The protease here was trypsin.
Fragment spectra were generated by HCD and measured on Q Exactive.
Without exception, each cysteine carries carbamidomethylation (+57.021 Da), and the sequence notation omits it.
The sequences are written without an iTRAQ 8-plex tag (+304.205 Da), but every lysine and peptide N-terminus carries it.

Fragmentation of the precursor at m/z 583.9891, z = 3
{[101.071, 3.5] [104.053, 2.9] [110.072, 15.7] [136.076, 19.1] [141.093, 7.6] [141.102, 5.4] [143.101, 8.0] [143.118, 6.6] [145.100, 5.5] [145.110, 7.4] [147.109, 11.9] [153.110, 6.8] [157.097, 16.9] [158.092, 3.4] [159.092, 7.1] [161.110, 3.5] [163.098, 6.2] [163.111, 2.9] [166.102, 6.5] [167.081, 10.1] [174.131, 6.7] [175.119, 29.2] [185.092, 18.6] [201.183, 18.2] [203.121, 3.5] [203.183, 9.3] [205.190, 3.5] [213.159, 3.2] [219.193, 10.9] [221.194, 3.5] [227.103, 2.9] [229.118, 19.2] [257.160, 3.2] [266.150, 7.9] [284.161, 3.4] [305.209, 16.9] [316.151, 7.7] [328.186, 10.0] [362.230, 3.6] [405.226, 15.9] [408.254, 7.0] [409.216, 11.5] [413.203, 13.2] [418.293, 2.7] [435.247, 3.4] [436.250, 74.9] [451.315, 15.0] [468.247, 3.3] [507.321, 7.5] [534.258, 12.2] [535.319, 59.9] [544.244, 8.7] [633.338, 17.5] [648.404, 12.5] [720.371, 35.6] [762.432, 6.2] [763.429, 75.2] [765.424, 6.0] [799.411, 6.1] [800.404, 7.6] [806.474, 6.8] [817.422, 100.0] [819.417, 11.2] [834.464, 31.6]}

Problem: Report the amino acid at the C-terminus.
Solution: Arginine, symbol R.

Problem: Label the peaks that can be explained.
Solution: 175.119 is y(1), 405.226 is y(3), 203.121 is y(3)^2, 633.338 is y(5), 720.371 is y(6), 817.422 is y(7), 409.216 is y(7)^2, 436.250 is b(1), 535.319 is b(2), 648.404 is b(3), 763.429 is b(4), 834.464 is b(5), 158.092 is y(1)-NH3, 257.160 is y(2)-NH3, 799.411 is y(7)-H2O, 800.404 is y(7)-NH3, 408.254 is a(1), 507.321 is a(2), 806.474 is a(5), 157.097 is internal PS-CO, 167.081 is internal PS-H2O, 185.092 is internal PS, 213.159 is internal VI, 229.118 is internal ID, 266.150 is internal VPS-H2O, 284.161 is internal VPS, 316.151 is internal SVE, 328.186 is internal VID, 413.203 is internal PSVE, 544.244 is internal PSVEM, 104.053 is imm(M), 305.209 is intact tag

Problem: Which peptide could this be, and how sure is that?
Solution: MVIDAVPSVEMVR
Assignment confidence: near certain

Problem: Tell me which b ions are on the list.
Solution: b1, b2, b3, b4 and b5.

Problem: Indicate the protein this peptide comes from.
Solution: glutamate-1-semialdehyde 2,1-aminomutase (PCOR1329_LOCUS13405, A0ABN9QQ86, Prorocentrum cordatum), residues 192 to 204; the same sequence is also encoded elsewhere (other genes: 1).